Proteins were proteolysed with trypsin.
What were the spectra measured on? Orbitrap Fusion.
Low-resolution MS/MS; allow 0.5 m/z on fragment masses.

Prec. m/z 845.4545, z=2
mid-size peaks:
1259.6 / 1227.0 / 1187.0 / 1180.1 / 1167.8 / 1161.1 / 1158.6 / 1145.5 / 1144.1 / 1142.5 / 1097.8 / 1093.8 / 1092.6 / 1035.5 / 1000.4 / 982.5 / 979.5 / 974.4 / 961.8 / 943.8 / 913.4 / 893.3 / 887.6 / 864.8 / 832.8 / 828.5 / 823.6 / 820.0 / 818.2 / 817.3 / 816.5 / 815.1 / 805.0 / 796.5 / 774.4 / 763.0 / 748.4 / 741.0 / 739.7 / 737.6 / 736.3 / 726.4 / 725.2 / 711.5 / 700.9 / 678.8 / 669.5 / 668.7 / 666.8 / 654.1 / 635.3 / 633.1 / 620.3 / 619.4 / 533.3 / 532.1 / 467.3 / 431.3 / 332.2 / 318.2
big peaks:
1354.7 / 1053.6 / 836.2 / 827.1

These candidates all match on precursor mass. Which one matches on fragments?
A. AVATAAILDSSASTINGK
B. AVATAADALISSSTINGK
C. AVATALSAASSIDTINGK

A: AVATAAILDSSASTINGK. The counts of b and y ions that match are 13 for A, 7 for B and 7 for C.

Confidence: high, 99%
Marked peaks: 318.2 (y3), 431.3 (y4), 467.3 (b6-H2O), 619.4 (y6), 711.5 (b8), 836.2 (parent-H2O++), 979.5 (y10), 982.5 (b11-H2O), 1053.6 (b12-H2O), 1092.6 (y11), 1093.8 (y11 M+1), 1158.6 (b13), 1259.6 (b14), 1354.7 (b15-H2O)